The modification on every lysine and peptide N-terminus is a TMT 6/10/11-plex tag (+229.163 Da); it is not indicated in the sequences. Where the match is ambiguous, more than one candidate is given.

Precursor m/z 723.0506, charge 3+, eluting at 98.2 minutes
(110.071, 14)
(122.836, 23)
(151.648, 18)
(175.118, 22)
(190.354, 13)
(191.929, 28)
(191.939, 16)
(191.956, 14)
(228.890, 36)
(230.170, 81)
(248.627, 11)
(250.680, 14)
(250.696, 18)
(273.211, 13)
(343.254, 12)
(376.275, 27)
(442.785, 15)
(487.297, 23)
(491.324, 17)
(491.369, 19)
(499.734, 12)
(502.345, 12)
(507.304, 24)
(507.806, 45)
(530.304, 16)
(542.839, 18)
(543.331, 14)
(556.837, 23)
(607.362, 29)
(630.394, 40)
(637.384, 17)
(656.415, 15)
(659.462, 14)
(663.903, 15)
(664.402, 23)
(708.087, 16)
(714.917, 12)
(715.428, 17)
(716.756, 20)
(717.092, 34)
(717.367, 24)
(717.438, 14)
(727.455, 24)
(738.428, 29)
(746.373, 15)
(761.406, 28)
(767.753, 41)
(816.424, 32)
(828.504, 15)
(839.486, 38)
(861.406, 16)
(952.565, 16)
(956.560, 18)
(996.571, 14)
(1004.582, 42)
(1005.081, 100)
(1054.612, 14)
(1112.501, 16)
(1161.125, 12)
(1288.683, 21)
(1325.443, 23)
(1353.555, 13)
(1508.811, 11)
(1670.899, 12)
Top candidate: IAEIATQVNHDTDNIGAR
Certainty: near certain, 99%
PTMs: only the fixed ones; Precursor error: +3.1 ppm; Intensity explained: 22%; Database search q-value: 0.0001
Ion assignments: y1 = 175.118, y5 = 530.304, y7 = 746.373, y8 = 861.406, y9^2 = 499.734, y10 = 1112.501, b1 = 343.254, b3 = 543.331, b4 = 656.415, b5 = 727.455, b6 = 828.504, b7 = 956.560, prec-NH3^3 = 717.367, imm(H) = 110.071, whole tag = 230.170

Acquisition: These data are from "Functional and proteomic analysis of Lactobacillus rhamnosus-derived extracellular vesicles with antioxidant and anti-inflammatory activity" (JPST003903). This sample is of Lacticaseibacillus rhamnosus origin. Sample details: strain: BS-Pro-8 (KCTC 15876BP); material: bacterial vesicles (extracellular vesicles and cell-derived vesicles, pooled); method: TMT 6-plex, nano-LC C18, Orbitrap Exploris 480; tmt channels: extracellular vesicles and cell-derived vesicles. The digest was prepared with trypsin. Precursors were fragmented using HCD.